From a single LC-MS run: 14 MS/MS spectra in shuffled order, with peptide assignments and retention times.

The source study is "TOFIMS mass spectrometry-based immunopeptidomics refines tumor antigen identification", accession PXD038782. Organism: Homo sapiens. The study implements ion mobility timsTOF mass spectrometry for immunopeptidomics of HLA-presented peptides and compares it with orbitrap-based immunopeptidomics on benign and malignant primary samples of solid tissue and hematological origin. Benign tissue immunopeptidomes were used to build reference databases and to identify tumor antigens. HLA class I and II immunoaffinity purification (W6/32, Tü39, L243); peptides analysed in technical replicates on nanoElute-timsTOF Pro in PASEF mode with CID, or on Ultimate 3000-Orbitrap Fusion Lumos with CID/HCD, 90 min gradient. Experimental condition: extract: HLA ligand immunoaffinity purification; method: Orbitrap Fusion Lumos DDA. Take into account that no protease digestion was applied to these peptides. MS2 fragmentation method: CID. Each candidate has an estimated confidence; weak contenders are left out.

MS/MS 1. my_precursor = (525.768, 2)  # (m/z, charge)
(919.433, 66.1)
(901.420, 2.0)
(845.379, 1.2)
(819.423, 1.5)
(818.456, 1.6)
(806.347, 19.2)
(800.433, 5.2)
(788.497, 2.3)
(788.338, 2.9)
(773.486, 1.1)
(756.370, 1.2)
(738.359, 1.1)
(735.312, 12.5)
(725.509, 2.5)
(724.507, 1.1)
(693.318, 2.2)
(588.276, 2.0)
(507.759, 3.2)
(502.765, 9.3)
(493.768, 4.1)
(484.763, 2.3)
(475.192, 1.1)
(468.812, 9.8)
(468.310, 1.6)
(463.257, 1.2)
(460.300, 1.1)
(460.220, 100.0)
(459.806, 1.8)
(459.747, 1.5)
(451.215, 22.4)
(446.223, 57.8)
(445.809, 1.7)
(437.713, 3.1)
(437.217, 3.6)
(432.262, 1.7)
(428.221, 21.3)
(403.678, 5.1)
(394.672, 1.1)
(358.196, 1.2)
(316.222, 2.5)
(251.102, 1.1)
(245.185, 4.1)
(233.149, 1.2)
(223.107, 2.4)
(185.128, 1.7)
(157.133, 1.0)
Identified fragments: 157.133: int(AL-CO); 185.128: int(AL); 223.107: a2; 245.185: y2; 251.102: b2; 316.222: y3; 394.672: b7-H2O(2+); 403.678: b7(2+); 451.215: b8-H2O(2+); 460.220: b8(2+); 463.257: y4; 475.192: b4; 493.768: precursor-CH4SO(2+); 588.276: b5; 735.312: b6; 788.338: b7-H2O; 800.433: y7; 806.347: b7; 901.420: b8-H2O; 919.433: b8
Ranked matches:
- SYSHIM[Oxidation]ALI	0.99
tR = 50.5 min

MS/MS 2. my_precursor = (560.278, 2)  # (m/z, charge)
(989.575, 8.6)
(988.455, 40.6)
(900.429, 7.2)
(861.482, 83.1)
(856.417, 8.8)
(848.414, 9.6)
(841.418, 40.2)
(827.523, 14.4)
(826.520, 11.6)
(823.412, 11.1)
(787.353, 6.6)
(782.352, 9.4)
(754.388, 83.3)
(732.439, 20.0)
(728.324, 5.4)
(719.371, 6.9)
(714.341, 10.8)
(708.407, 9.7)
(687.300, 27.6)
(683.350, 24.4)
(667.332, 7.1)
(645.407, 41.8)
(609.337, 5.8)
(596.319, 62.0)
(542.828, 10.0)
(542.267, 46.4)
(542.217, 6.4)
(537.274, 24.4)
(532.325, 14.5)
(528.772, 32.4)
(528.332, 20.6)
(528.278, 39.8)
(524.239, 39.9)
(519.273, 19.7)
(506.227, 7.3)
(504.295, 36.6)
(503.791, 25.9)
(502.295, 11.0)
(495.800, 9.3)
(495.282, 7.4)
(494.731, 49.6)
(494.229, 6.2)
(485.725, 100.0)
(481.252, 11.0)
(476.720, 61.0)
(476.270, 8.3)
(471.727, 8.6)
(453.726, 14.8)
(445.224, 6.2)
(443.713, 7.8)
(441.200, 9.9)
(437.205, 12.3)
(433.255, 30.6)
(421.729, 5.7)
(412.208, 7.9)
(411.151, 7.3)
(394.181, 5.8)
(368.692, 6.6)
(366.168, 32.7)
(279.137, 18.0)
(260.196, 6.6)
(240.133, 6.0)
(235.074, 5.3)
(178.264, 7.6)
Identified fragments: 235.074: int(SM[Oxidation]); 279.137: y2; 366.168: y3; 368.692: b6-H2O(2+); 412.208: b7-H2O(2+); 433.255: b3; 437.205: y4; 485.725: b8-H2O(2+); 494.731: b8(2+); 506.227: y5-H2O; 524.239: y5; 528.278: precursor-CH4SO(2+); 596.319: b4; 683.350: b5; 687.300: y6; 754.388: b6; 823.412: b7-H2O; 841.418: b7; 988.455: b8
Ranked matches:
- RYLYSASM[Oxidation]L	0.99
Another precursor seems to contribute: RYLVISEKL/2 at m/z 560.84, with 260.196: y2; 476.270: y4; 532.325: b4; 645.407: b5; 732.439: b6; 861.482: b7; 989.575: b8
tR = 45.3 min

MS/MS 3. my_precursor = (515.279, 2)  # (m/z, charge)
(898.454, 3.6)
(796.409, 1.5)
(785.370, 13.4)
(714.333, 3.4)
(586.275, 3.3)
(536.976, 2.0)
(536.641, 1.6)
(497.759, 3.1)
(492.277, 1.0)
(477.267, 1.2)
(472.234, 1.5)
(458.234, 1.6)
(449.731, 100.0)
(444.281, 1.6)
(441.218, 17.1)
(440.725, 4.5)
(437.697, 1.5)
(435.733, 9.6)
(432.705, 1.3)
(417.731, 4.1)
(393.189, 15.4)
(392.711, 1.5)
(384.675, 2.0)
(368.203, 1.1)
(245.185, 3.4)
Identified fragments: 245.185: y2; 368.203: b3; 384.675: b7-NH3(2+); 393.189: b7(2+); 440.725: b8-H2O(2+); 441.218: b8-NH3(2+); 444.281: y4; 449.731: b8(2+); 472.234: int(PRAM[Oxidation]); 586.275: b5; 714.333: b6; 785.370: b7; 898.454: b8
Ranked matches:
- NPRAM[Oxidation]QALL	0.90
- PMRNSQALI	0.10
More than one peptide fits the precursor and some of the fragments.
tR = 31.9 min

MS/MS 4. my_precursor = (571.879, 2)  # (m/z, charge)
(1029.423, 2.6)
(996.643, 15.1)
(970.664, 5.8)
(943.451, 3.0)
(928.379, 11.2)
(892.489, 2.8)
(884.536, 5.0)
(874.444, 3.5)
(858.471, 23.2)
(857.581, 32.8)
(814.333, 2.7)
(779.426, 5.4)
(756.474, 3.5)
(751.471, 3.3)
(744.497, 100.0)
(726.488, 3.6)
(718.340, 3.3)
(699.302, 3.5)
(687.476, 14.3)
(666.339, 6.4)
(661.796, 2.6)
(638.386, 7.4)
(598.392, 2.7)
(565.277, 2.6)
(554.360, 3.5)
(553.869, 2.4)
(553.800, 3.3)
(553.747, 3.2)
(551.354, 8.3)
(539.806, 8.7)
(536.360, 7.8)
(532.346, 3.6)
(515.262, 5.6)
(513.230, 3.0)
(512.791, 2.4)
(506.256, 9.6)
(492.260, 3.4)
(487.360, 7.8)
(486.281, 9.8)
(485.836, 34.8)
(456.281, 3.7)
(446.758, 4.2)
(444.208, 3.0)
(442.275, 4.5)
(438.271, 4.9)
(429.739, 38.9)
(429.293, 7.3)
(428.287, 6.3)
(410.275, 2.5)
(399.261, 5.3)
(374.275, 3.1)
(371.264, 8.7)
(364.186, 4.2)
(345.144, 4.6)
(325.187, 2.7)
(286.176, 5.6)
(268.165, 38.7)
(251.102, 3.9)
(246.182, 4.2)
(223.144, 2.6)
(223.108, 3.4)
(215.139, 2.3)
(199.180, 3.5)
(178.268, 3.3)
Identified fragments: 215.139: int(TL); 246.182: y2; 268.165: b3-H2O; 286.176: b3; 371.264: a4; 374.275: y3; 399.261: b4; 428.287: a5; 429.293: y8(2+); 438.271: b5-H2O; 456.281: b5; 485.836: y9(2+); 487.360: y4; 536.360: y10(2+); 551.354: b6-H2O; 638.386: b7-H2O; 687.476: y6; 726.488: y7-H2O; 744.497: y7; 751.471: b8-H2O; 857.581: y8; 970.664: y9; 996.643: b10
Ranked matches:
- ATLIGLSIKVK	0.99
tR = 50.9 min

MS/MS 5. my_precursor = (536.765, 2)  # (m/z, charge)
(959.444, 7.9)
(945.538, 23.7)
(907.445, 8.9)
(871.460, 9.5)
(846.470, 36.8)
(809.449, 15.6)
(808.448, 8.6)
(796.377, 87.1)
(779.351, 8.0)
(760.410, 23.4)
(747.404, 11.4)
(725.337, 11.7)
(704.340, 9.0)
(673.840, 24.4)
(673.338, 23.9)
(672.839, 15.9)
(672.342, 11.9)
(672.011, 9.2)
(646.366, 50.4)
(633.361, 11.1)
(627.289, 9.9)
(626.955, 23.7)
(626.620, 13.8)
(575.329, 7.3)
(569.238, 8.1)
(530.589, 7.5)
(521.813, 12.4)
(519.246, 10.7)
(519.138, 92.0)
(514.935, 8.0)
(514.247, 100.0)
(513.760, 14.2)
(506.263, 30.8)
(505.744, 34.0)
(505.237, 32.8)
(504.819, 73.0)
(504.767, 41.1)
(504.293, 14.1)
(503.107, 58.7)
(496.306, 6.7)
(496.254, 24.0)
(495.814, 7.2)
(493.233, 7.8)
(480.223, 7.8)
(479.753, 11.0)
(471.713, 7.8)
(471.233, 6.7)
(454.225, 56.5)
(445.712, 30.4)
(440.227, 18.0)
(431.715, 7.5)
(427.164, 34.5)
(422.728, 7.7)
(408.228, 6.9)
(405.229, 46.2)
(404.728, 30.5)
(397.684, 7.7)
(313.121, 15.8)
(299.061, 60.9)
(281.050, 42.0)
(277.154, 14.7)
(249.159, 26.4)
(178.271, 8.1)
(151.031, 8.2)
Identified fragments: 249.159: a2; 277.154: b2; 313.121: y2; 427.164: y3; 445.712: b8-NH3(2+); 454.225: b8(2+); 471.713: y8-NH3(2+); 480.223: y8(2+); 504.293: b4; 504.767: precursor-CH4SO(2+); 505.237: y5-CH4SO; 569.238: y5; 575.329: b5; 646.366: b6; 725.337: y6; 760.410: b7; 779.351: y7-NH3; 796.377: y7; 907.445: b8; 959.444: y8
Ranked matches:
- IYARAANM[Oxidation]F	0.99
Another precursor seems to contribute: KVVNPLFEK/2 at m/z 537.32, with 633.361: y5; 747.404: y6; 846.470: y7; 945.538: y8
tR = 34.8 min

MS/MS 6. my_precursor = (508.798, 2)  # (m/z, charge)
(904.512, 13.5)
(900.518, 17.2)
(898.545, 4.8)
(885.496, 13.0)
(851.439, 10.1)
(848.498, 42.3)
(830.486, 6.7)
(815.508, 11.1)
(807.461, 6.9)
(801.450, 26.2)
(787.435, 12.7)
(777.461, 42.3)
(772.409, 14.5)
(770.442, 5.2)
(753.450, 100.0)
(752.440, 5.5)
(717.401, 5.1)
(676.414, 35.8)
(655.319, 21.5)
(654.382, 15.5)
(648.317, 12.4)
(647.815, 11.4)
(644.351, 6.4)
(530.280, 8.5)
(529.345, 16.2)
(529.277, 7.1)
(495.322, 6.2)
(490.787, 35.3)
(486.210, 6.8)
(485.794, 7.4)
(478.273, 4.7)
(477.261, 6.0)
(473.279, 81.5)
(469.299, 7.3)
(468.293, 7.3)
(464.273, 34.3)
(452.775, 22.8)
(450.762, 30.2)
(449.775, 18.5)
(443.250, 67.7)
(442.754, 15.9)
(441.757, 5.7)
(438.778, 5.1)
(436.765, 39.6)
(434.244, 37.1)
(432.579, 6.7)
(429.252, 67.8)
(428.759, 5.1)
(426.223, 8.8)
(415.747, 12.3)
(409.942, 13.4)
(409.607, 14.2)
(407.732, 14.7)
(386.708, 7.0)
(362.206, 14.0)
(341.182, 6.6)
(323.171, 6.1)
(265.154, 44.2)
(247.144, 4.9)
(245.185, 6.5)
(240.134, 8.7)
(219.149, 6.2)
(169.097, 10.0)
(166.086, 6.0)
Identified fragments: 169.097: b2; 240.134: b3; 245.185: y2; 323.171: b4-H2O; 341.182: b4; 386.708: b7(2+); 415.747: y7-H2O(2+); 434.244: b8-H2O(2+); 443.250: b8(2+); 464.273: y8-H2O(2+); 473.279: y8(2+); 529.345: y4; 644.351: b6; 676.414: y5; 772.409: b7; 777.461: y6; 830.486: y7-H2O; 848.498: y7; 885.496: b8
Ranked matches:
- APATFRQLL	0.99
tR = 52.3 min

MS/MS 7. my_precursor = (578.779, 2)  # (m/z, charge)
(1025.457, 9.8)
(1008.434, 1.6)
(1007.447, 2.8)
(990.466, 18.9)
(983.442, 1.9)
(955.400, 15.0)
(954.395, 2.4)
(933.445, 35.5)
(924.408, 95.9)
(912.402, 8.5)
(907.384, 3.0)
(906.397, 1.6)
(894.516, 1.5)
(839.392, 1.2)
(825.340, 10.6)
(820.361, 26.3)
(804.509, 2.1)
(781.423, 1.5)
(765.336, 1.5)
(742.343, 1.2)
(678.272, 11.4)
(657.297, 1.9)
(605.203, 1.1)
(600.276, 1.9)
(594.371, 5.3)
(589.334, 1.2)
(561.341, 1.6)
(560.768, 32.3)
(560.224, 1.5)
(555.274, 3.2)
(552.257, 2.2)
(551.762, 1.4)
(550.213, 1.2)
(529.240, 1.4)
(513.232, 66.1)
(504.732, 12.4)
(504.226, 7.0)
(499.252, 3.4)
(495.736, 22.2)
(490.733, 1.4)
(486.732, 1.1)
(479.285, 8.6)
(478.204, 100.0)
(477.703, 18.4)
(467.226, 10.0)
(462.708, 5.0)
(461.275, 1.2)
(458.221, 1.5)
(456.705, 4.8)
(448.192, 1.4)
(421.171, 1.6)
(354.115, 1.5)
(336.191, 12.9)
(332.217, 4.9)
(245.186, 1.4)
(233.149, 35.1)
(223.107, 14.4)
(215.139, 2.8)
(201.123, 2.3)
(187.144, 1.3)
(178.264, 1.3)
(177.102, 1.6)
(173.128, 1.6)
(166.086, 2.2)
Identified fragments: 215.139: y2-H2O; 233.149: y2; 332.217: y3; 421.171: b3; 461.275: y4-H2O; 479.285: y4; 550.213: b4; 589.334: y5-H2O; 678.272: b5; 825.340: b6; 906.397: b7-H2O; 907.384: b7-NH3; 924.408: b7; 1007.447: b8-H2O; 1008.434: b8-NH3; 1025.457: b8
Ranked matches:
- QYEEQFVTL	0.99
tR = 66.1 min

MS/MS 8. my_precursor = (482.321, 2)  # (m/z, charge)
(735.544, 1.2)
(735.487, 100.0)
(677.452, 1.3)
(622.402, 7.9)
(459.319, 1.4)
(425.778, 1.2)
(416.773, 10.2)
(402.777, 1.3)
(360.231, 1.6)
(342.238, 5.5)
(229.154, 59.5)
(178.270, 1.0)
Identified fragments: 229.154: y2; 342.238: y3; 416.773: b8(2+); 425.778: y8(2+); 622.402: b6; 735.487: b7
Ranked matches:
- IPRAALLPL	0.95
- LRAPALLPL	0.05
More than one peptide fits the precursor and some of the fragments.
tR = 61.3 min

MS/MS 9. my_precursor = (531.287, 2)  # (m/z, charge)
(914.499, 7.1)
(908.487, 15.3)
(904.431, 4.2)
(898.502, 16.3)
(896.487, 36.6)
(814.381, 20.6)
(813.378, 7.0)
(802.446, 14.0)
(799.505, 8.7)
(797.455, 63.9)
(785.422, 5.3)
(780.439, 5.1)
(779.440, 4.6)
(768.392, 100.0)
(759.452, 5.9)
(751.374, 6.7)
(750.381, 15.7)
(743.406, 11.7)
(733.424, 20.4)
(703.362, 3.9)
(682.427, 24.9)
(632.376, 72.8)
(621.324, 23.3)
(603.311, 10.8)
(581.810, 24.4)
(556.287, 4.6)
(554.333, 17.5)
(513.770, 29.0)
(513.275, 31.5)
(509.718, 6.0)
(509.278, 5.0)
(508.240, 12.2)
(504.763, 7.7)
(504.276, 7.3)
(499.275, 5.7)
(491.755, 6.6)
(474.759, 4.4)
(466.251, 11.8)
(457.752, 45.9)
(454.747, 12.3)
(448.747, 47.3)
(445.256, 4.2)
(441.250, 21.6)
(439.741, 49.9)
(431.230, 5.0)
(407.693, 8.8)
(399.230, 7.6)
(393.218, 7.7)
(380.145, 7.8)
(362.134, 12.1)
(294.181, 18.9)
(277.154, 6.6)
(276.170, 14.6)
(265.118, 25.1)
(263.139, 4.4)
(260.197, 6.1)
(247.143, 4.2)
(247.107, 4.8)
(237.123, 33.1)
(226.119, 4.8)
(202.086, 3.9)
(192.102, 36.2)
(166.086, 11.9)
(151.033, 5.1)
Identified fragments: 166.086: y1; 237.123: a2; 247.107: b2-H2O; 265.118: b2; 276.170: y2-H2O; 277.154: y2-NH3; 294.181: y2; 362.134: b3-H2O; 380.145: b3; 399.230: y6(2+); 439.741: b7-H2O(2+); 441.250: y3; 448.747: b7(2+); 508.240: b4; 554.333: y4; 603.311: b5-H2O; 621.324: b5; 682.427: y5; 750.381: b6-H2O; 768.392: b6; 779.440: y6-H2O; 797.455: y6; 896.487: b7; 898.502: y7
Ranked matches:
- YTDKLFKF	0.99
tR = 53.3 min

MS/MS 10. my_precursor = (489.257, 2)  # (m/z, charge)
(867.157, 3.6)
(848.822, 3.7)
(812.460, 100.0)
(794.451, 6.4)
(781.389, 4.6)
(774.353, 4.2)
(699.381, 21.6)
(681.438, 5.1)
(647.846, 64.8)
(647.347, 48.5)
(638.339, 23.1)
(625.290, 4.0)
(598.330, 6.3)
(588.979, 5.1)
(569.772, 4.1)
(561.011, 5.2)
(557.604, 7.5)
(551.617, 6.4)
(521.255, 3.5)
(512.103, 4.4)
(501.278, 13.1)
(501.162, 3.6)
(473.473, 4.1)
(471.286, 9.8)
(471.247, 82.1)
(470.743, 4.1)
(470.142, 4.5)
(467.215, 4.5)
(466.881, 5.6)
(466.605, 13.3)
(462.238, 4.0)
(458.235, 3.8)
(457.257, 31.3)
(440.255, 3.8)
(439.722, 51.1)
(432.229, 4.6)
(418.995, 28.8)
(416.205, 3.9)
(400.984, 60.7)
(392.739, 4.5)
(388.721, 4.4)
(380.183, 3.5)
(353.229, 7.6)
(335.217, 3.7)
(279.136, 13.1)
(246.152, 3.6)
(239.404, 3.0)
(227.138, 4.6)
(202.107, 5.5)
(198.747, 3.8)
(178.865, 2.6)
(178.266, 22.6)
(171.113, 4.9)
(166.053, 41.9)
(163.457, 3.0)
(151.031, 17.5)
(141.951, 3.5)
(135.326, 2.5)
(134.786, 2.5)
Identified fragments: 166.053: y1; 279.136: y2; 335.217: b3-H2O; 353.229: b3; 380.183: y3; 439.722: y8(2+); 440.255: b4; 457.257: precursor-CH4SO(2+); 598.330: b6; 625.290: y6; 699.381: b7; 781.389: y7; 794.451: b8-H2O; 812.460: b8
Ranked matches:
- VPRSGTTLM[Oxidation]	0.99
tR = 21.3 min

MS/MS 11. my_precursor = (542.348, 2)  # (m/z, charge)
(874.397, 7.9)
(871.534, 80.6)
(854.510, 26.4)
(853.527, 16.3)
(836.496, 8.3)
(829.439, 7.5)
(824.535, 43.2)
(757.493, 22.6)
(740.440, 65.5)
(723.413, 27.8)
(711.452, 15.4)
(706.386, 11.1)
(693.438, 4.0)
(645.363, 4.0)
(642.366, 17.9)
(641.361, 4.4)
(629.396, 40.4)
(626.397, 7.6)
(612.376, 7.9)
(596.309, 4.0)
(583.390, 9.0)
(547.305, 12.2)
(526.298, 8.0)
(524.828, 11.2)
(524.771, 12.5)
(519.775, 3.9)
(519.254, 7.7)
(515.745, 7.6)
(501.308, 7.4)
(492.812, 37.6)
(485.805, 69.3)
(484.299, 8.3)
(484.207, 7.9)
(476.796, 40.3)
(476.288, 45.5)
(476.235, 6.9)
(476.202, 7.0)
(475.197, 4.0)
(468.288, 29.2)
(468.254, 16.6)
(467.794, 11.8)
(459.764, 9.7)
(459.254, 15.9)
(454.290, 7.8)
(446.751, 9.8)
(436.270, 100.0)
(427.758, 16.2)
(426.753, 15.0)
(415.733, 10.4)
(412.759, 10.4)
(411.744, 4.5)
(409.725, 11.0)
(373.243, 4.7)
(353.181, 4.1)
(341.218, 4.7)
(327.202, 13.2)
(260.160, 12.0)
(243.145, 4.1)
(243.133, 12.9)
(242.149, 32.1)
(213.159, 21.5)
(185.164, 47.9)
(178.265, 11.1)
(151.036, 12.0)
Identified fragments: 185.164: a2; 213.159: b2; 242.149: y2-H2O; 243.133: y2-NH3; 243.145: int(NK); 260.160: y2; 327.202: b3; 373.243: y3; 427.758: y7-NH3(2+); 436.270: y7(2+); 467.794: b8-H2O(2+); 468.288: b8-NH3(2+); 476.796: b8(2+); 484.299: y8-NH3(2+); 492.812: y8(2+); 583.390: b5; 612.376: y5-NH3; 629.396: y5; 693.438: b6-H2O; 711.452: b6; 757.493: y6; 824.535: b7; 854.510: y7-NH3; 871.534: y7
Ranked matches:
- VINKKQLQL	0.99
tR = 29.3 min

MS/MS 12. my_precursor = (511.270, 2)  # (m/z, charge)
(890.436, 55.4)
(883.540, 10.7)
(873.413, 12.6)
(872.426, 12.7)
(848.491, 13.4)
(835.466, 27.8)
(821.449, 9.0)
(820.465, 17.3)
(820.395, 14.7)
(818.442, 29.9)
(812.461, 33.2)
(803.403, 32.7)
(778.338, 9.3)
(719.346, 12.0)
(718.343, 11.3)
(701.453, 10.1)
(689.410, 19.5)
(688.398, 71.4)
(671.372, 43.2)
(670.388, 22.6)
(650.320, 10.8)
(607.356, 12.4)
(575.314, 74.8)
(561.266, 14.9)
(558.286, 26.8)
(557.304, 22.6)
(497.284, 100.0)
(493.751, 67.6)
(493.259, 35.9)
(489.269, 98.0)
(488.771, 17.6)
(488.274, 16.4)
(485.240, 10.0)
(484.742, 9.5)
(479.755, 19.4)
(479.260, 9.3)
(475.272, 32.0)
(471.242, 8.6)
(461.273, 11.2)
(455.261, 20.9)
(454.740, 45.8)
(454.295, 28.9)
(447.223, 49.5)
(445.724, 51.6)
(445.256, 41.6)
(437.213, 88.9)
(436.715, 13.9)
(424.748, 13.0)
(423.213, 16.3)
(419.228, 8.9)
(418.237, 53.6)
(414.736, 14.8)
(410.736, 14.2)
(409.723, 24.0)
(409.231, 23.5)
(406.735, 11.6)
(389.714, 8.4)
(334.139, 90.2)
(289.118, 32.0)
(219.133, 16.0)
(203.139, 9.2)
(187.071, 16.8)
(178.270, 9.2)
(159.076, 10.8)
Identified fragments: 159.076: a2; 187.071: b2; 219.133: y2; 334.139: b3; 409.231: y7-H2O(2+); 409.723: y7-NH3(2+); 418.237: y7(2+); 419.228: a4; 436.715: b8-H2O(2+); 437.213: b8-NH3(2+); 445.724: b8(2+); 447.223: b4; 461.273: y4; 557.304: y5-H2O; 558.286: y5-NH3; 561.266: b5; 575.314: y5; 670.388: y6-H2O; 671.372: y6-NH3; 688.398: y6; 803.403: b7; 818.442: y7-NH3; 835.466: y7; 872.426: b8-H2O; 873.413: b8-NH3; 890.436: b8
Ranked matches:
- DAFLNKNSI	0.99
tR = 45.5 min

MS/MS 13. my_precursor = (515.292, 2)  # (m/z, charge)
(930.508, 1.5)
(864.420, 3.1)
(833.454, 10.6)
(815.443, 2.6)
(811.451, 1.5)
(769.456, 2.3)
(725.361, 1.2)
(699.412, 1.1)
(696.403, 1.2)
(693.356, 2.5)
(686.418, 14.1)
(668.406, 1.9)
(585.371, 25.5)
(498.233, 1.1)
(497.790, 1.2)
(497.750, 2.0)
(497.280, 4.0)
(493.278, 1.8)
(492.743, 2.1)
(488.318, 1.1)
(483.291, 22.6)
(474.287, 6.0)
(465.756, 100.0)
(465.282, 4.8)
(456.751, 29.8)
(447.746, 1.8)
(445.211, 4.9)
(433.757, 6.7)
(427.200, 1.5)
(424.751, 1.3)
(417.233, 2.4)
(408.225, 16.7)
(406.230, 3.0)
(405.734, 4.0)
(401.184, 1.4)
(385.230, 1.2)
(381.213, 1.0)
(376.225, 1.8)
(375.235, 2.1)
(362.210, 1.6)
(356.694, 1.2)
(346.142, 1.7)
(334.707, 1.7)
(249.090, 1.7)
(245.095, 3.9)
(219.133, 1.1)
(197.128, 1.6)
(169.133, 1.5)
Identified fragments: 169.133: a2; 197.128: b2; 219.133: y2; 245.095: int(PM[Oxidation]); 249.090: int(M[Oxidation]T); 334.707: y6-H2O(2+); 346.142: int(PM[Oxidation]T); 375.235: y3; 381.213: b4-CH4SO; 385.230: y7-CH4SO(2+); 406.230: b7(2+); 408.225: y7-H2O(2+); 417.233: y7(2+); 427.200: b4-H2O; 433.757: y8-CH4SO(2+); 445.211: b4; 447.746: b8-H2O(2+); 456.751: b8(2+); 465.756: y8(2+); 483.291: precursor-CH4SO(2+); 488.318: y4; 585.371: y5; 668.406: y6-H2O; 686.418: y6; 769.456: y7-CH4SO; 811.451: b7; 815.443: y7-H2O; 833.454: y7; 930.508: y8
Ranked matches:
- VPM[Oxidation]TPLRTV	0.99
tR = 38.2 min

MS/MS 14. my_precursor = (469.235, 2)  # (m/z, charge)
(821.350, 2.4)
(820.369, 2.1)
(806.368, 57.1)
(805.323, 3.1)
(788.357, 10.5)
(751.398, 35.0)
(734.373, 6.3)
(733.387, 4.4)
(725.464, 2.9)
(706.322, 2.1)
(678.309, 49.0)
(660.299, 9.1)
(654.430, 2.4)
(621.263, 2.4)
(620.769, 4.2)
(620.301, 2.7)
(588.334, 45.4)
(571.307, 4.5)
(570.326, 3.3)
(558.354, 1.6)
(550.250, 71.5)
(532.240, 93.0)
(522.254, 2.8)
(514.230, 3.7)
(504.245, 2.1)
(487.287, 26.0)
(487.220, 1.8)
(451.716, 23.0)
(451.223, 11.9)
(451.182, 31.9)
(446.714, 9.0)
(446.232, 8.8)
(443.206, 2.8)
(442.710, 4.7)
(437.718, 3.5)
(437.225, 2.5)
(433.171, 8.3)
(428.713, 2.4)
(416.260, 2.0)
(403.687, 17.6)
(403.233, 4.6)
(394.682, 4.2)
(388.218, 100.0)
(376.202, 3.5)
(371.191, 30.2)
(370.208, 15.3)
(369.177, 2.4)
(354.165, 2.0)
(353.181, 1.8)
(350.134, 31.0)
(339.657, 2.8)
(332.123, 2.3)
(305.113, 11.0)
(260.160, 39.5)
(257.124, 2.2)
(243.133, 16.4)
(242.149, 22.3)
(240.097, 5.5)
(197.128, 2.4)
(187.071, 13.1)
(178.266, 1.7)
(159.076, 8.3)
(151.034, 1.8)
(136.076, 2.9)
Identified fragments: 136.076: immonium Y; 159.076: a2; 187.071: b2; 242.149: y2-H2O; 243.133: y2-NH3; 257.124: int(QQ); 260.160: y2; 332.123: b3-H2O; 350.134: b3; 370.208: y3-H2O; 371.191: y3-NH3; 388.218: y3; 433.171: b4-H2O; 451.182: b4; 487.287: y4; 522.254: a5; 532.240: b5-H2O; 550.250: b5; 570.326: y5-H2O; 571.307: y5-NH3; 588.334: y5; 660.299: b6-H2O; 678.309: b6; 733.387: y6-H2O; 734.373: y6-NH3; 751.398: y6; 788.357: b7-H2O; 806.368: b7
Ranked matches:
- DAYTVQQL	0.99
tR = 51.2 min